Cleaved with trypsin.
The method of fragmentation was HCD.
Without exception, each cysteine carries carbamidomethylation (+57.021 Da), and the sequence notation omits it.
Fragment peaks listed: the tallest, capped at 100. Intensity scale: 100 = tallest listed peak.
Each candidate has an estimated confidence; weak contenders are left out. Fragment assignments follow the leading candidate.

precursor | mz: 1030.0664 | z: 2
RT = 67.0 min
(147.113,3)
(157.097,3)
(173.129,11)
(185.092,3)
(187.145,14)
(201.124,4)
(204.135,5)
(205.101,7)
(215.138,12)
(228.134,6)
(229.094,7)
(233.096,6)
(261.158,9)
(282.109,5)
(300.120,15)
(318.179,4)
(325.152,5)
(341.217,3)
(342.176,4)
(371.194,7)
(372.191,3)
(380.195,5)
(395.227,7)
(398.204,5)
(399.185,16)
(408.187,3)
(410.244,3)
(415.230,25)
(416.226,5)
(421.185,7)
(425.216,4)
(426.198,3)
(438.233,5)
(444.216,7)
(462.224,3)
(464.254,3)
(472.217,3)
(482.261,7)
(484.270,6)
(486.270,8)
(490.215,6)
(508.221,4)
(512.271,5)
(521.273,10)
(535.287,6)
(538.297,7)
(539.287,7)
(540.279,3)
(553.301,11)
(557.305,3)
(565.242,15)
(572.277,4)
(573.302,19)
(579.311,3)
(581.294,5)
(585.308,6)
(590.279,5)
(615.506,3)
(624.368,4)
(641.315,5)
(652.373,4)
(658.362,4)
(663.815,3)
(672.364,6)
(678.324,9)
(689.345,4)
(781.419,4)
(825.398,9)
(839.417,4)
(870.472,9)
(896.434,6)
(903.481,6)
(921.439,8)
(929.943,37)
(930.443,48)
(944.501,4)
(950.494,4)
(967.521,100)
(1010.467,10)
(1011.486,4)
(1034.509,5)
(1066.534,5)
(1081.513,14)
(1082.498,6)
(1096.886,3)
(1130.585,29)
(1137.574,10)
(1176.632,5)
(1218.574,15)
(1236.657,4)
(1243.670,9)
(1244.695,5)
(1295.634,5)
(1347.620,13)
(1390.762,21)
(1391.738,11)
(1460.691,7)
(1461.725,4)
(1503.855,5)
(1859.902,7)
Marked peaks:
m/z 147.113: y1
m/z 204.135: y2
m/z 318.179: y3
m/z 415.230: y4
m/z 486.270: y5
m/z 573.302: y6
m/z 672.364: y7
m/z 870.472: y9
m/z 967.521: y10
m/z 484.270: y10²⁺
m/z 1130.585: y11
m/z 1243.670: y12
m/z 1390.762: y13
m/z 215.138: b2
m/z 398.204: y4-NH3
m/z 950.494: y10-NH3
m/z 482.261: b5-NH3
m/z 538.297: b6-H2O
m/z 539.287: b6-NH3
m/z 652.373: b7-NH3
m/z 187.145: a2
m/z 228.134: int(GGI)
m/z 229.094: int(NGG)
m/z 341.217: int(ILN)
m/z 342.176: int(LNGG)
m/z 395.227: int(PPTV)
m/z 521.273: int(FLYP)
m/z 553.301: int(PPTVSA)
Possible identities: {"TILNGGIFLYPPTVSAPNGK": 0.99}
Modifications: none; Precursor mass error: +1.6 ppm; Intensity explained: 41%; Order not fixed by the main ion series: T1-I2, L3-I7, P12-T13
Apparently also in the isolation window: SIPSDVIEHANAFLGSCGGK, charge 2, m/z 1030.01; its peaks: b2 201.124, y3 261.158, y4 421.185, y5 508.221, y6 565.242, y7 678.324, y8 825.398, y9 896.434, y11 1081.513, y12 1218.574, y13 1347.620, y14 1460.691